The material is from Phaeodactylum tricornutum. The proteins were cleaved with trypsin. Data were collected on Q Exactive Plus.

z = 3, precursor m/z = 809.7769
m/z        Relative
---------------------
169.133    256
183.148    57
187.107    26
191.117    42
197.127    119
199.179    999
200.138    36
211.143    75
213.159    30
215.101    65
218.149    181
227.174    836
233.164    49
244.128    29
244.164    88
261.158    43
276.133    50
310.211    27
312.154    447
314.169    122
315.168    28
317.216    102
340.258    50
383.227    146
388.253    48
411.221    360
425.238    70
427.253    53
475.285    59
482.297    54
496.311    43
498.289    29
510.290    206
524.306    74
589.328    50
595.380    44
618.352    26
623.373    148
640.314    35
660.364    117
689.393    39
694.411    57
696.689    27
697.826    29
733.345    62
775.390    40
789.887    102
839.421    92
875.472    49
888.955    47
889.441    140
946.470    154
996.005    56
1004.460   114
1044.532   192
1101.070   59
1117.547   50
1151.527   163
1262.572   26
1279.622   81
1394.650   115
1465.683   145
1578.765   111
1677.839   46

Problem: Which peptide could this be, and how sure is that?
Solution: LILPVDVVLADKFDNDANSAVAK
Posterior probability: 99%

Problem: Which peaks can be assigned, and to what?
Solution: [(199.18, "a(2)"), (227.17, "b(2)"), (312.15, "internal-PVD"), (411.22, "internal-PVDV"), (169.13, "internal-PV-CO"), (510.29, "internal-PVDVV"), (1044.53, "y(20) 2+"), (218.15, "y(2)"), (1151.53, "y(11)"), (946.47, "y(18) 2+"), (623.37, "internal-PVDVVL"), (1465.68, "y(14)"), (889.44, "y(9)"), (314.17, "internal-VDV"), (197.13, "internal-PV"), (660.36, "y(7)"), (1394.65, "y(13)"), (1004.46, "y(10)"), (1578.77, "y(15)"), (317.22, "y(3)"), (789.89, "y(15) 2+"), (839.42, "y(16) 2+"), (1279.62, "y(12)"), (211.14, "internal-LP"), (425.24, "internal-LPVD"), (215.10, "internal-VD"), (733.35, "y(14) 2+"), (475.29, "y(5)"), (1101.07, "y(21) 2+"), (183.15, "internal-LP-CO"), (996.01, "y(19) 2+"), (427.25, "internal-DVVL"), (589.33, "y(6)"), (340.26, "b(3)"), (875.47, "b(16)-H2O 2+"), (388.25, "y(4)"), (888.96, "y(17) 2+"), (1677.84, "y(16)"), (775.39, "y(8)"), (200.14, "y(2)-H2O"), (640.31, "y(12) 2+"), (213.16, "internal-VL"), (244.13, "internal-DK"), (697.83, "y(13) 2+"), (310.21, "internal-LPV"), (696.69, "y(20) 3+"), (187.11, "internal-VD-CO")]